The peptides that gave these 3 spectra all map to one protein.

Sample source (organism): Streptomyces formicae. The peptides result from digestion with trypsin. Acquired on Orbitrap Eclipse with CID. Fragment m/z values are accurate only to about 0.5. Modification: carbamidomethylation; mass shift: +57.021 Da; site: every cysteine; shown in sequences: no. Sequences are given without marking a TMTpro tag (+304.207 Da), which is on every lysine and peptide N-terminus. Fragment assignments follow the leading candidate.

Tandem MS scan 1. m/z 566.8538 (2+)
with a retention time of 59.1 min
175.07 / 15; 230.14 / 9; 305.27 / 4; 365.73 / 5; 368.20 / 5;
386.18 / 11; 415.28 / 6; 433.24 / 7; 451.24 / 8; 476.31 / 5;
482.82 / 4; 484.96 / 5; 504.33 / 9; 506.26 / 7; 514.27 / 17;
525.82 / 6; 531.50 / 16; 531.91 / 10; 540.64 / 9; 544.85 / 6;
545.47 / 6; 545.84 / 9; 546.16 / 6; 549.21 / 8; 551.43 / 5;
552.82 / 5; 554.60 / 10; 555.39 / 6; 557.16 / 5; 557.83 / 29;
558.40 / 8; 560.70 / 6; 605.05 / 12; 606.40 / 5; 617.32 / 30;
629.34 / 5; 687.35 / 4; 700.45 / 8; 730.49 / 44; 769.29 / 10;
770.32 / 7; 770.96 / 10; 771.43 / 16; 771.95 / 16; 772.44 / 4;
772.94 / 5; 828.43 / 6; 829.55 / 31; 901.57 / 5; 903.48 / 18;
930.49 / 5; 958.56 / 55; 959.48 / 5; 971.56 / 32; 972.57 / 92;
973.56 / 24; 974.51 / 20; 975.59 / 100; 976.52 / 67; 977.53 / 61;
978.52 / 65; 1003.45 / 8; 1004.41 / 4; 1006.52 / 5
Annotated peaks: {"175.07": "y1", "386.18": "y3-NH3 or y7²⁺", "415.28": "b2-H2O", "433.24": "b2", "476.31": "a3", "504.33": "b3", "557.83": "parent-H2O²⁺", "617.32": "b4", "629.34": "y5", "700.45": "y6", "730.49": "b5", "771.43": "y7", "829.55": "b6", "958.56": "b7", "959.48": "b7 iso1"}
Peptide call: GAALIVER
Match probability: 99%
Close rivals: none found

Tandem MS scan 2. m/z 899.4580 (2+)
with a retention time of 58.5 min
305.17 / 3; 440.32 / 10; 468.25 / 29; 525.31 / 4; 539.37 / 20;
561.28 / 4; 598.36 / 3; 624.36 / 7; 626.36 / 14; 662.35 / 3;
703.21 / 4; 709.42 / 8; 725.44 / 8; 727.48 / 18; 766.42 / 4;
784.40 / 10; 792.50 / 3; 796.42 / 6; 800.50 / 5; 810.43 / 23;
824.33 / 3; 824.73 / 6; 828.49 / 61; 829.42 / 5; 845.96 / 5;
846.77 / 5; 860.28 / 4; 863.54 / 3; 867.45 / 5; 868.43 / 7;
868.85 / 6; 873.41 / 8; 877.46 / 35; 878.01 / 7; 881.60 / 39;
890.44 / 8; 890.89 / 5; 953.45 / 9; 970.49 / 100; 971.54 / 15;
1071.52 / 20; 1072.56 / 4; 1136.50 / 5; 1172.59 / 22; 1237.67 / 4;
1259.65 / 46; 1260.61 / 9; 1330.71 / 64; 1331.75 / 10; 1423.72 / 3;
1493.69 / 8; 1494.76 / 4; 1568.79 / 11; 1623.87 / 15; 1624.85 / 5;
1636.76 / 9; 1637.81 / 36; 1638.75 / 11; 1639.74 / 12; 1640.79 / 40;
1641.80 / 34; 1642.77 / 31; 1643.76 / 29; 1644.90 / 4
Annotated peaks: {"440.32": "a1", "468.25": "b1", "539.37": "b2", "561.28": "y4", "598.36": "a3", "626.36": "b3", "662.35": "y5", "709.42": "b4-H2O", "727.48": "b4", "800.50": "a5", "810.43": "b5-H2O", "828.49": "b5", "829.42": "b5 iso1", "873.41": "y7", "890.44": "parent-H2O²⁺", "953.45": "y8-NH3", "970.49": "y8", "971.54": "y8 iso1", "1071.52": "y9", "1072.56": "y9 iso1", "1136.50": "b8", "1172.59": "y10", "1237.67": "b9", "1259.65": "y11", "1260.61": "y11 iso1", "1330.71": "y12", "1331.75": "y12 iso1", "1423.72": "b10", "1494.76": "b11", "1623.87": "b12", "1624.85": "b12 iso1"}
Peptide call: YASTTPPNTWAER
Match probability: 99%
Close rivals: none found

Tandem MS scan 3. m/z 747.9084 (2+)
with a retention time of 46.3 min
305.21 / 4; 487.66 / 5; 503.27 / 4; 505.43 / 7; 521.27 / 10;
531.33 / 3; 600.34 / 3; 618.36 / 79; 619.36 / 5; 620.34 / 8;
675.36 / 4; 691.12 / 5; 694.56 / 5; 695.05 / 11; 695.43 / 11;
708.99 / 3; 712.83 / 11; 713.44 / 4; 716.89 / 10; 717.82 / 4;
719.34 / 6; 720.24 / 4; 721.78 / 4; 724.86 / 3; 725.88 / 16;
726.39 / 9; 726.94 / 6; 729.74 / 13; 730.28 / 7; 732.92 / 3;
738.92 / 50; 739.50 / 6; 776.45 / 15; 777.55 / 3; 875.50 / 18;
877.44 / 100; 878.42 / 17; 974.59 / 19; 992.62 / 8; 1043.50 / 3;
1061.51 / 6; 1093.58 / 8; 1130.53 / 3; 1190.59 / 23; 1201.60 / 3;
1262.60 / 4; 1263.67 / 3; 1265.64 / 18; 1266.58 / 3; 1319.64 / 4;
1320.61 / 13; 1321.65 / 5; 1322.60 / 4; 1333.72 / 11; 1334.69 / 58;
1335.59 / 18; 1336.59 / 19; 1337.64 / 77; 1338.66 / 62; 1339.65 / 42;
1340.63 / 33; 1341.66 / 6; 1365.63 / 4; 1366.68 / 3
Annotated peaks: {"521.27": "y5", "600.34": "b3-H2O", "618.36": "b3", "619.36": "b3 iso1", "620.34": "y6", "738.92": "parent-H2O²⁺", "776.45": "b5 or y8", "875.50": "b6", "877.44": "y9", "878.42": "y9 iso1", "974.59": "b7", "992.62": "y10", "1043.50": "b8-H2O", "1061.51": "b8", "1093.58": "y11", "1130.53": "b9-H2O", "1201.60": "b10-H2O", "1320.61": "b11", "1321.65": "b11 iso1"}
Peptide call: PTDTGVVSSATR
Match probability: 99%
Close rivals: none found

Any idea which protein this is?
Endonuclease/exonuclease/phosphatase domain-containing protein (KY5_0895, A0A291Q320).

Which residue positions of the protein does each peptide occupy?
PTDTGVVSSATR (2-13), YASTTPPNTWAER (33-45), GAALIVER (169-176).

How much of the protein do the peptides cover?
They cover 33 of 278 residues (12%).